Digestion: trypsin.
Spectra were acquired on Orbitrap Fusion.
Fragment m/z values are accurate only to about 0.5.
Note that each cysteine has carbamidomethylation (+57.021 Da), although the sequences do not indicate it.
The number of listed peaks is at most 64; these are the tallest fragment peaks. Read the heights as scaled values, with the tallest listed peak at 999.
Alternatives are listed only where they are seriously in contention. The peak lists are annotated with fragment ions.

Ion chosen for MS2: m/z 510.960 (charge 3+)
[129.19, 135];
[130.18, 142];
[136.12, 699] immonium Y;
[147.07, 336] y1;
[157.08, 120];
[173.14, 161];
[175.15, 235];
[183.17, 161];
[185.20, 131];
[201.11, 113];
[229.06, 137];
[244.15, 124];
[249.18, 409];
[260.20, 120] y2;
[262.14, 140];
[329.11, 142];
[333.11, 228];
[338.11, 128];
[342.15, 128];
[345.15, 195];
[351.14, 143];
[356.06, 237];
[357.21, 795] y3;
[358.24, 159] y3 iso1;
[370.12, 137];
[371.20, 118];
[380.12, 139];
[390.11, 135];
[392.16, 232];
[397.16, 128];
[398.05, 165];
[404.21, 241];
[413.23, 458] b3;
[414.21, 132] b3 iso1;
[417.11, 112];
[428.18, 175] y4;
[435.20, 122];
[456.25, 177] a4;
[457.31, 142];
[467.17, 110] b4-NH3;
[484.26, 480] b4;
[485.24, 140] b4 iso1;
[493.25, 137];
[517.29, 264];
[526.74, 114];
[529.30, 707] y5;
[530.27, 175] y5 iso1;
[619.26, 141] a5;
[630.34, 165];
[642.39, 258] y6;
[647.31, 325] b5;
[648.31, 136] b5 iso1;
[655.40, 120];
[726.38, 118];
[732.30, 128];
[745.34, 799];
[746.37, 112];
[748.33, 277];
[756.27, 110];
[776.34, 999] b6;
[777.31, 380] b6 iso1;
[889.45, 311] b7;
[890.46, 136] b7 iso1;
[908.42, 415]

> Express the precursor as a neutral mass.
1529.858 Da, obtained as 3 × (m/z − 1.00728).

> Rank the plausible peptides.
#1 RQQAYELITAPLK, 0.99

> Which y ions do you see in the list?
y1, y2, y3, y4, y5 and y6.

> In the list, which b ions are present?
b3, b4, b5, b6 and b7.